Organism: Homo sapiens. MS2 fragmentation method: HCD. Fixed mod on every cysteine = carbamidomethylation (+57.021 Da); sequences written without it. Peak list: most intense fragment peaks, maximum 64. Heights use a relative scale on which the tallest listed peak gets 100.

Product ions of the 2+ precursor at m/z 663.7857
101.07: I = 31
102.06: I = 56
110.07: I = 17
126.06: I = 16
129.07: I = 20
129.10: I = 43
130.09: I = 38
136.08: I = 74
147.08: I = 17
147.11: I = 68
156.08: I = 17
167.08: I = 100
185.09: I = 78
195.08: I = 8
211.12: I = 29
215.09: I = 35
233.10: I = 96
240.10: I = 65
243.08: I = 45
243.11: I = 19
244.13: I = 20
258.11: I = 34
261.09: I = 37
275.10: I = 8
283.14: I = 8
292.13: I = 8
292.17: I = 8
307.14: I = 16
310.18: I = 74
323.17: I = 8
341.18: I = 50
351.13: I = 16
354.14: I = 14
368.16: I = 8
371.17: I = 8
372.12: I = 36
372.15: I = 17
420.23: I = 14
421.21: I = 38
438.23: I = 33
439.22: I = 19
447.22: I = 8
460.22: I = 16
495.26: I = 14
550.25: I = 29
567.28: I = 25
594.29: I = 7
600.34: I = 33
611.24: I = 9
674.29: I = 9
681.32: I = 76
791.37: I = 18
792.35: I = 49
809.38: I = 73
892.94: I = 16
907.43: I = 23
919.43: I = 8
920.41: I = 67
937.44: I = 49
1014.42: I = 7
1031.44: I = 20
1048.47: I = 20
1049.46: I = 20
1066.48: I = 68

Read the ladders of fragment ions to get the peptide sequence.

The precursor at m/z 663.7857 with charge 2+ has a neutral mass of 1325.557 Da.

y series | from C-terminus | start H2O + H+ (19.018):
y1 147.11: +128.09 = K
y2 310.18: +163.07 = Y
y3 439.22: +129.04 = E
y4 567.28: +128.06 = Q
y5 681.32: +114.04 = N
y6 809.38: +128.06 = Q
y7 937.44: +128.06 = Q
y8 1066.48: +129.04 = E
Gap from the last y ion to MH+: 260.08 = a gap (could be E + M, in either order)

So far the sequence reads [260.08 Da]EQQNQEYK, with masses in place of the unread parts.

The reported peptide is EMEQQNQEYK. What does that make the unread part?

260.08 = EM (calculated 260.083)
Its calculated mass is 1325.556 Da, and the precursor gives 1325.557.

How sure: confident
Ions assigned:
ion	m/z
a(2)	233.10
y(5)	681.32
imm(Y)	136.08
y(2)	310.18
y(6)	809.38
y(8)	1066.48
y(1)	147.11
y(7)-17	920.41
internal EQ-18	240.10
a(1)	102.06
y(6)-17	792.35
y(7)	937.44
b(2)-18	243.08
y(1)-18	129.10
y(3)-18	421.21
y(1)-17	130.09
b(2)	261.09
b(3)-18	372.12
internal EQ	258.11
imm(Q)	101.07
y(4)-17	550.25
y(4)	567.28
y(8)-18	1048.47
y(8)-17	1049.46
y(3)	439.22
internal QN	243.11
y(6)-18	791.37
internal NQE	372.15
y(7)-18^2	460.22
internal NQE-18	354.14
y(7)-18	919.43
y(2)-18	292.17
internal QQN	371.17